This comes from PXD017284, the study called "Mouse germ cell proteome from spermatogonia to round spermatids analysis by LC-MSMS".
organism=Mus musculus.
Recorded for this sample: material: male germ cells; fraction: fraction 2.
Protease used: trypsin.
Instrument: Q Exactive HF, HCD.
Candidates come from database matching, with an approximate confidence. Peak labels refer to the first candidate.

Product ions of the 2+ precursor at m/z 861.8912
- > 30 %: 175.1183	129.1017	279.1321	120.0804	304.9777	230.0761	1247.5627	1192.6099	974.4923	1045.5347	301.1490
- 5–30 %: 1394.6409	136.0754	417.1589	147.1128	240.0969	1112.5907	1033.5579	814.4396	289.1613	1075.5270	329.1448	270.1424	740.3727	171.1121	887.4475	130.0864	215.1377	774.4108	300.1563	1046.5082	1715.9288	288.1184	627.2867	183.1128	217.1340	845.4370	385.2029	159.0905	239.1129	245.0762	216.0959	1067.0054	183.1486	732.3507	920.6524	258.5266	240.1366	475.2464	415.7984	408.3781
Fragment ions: [(120.0804, "Imm-F"), (175.1183, "y1"), (230.0761, "b3"), (289.1613, "y3"), (301.1490, "a4"), (329.1448, "b4"), (627.2867, "y6"), (740.3727, "y7"), (887.4475, "y8"), (1075.5270, "y10"), (1247.5627, "y12"), (1394.6409, "y13")]
Call: GGDVFGDTSFLSNHGGR (high, 99%)
Modifications: none
Mass error: -4.6 ppm
Backbone bonds with an ion: 9 of 16
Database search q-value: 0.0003
Species: Mus musculus
Measured neutral mass: 1721.768 Da